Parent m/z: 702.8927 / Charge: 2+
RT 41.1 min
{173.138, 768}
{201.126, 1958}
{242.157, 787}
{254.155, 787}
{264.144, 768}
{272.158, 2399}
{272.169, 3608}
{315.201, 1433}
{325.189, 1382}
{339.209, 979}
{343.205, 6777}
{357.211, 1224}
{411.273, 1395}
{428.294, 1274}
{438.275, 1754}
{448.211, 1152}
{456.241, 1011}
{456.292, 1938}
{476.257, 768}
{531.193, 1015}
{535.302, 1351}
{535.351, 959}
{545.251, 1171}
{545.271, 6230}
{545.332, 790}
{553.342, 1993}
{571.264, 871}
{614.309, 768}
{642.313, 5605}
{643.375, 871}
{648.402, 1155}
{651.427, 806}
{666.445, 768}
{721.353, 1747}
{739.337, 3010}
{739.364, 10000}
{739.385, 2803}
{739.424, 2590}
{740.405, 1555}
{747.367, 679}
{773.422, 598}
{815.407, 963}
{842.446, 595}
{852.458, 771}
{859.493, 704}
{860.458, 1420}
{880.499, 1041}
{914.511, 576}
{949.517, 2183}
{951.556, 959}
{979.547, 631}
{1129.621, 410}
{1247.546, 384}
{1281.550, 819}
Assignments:
* 448.211 = y5+
* 545.251 = y6+ +P
* 642.313 = y7+ +P
* 739.364 = y8+ +P
* 852.458 = y9+ +L
* 949.517 = y10+ +P
* 201.126 = b2+ +TV
* 272.158 = b3+ +A
* 343.205 = b4+ +A
* 456.292 = b5+ +I
* 553.342 = b6+ +P
* 666.445 = b7+ +L
* 721.353 = y8-H2O+
* 254.155 = b3-H2O+
* 325.189 = b4-H2O+
* 438.275 = b5-H2O+
* 535.351 = b6-H2O+
* 648.402 = b7-H2O+
* 315.201 = a4+
* 428.294 = a5+
* 242.157 = internal VAA
* 476.257 = internal PPPPS
Proposed peptides:
1. TVAAIPLPPPPSSSA (high, 99%)
Monoisotopic mass: 1403.7660 Da
Intensity explained: 54%
Cleavages seen: 9 of 14
Observed mass: 1403.771 Da
Order not fixed by the main ion series: T1-V2, P11-A15

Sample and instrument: Species listed for the study: Arabidopsis thaliana and Zea mays. Proteins were cut into peptides with trypsin. Measured on TripleTOF 5600.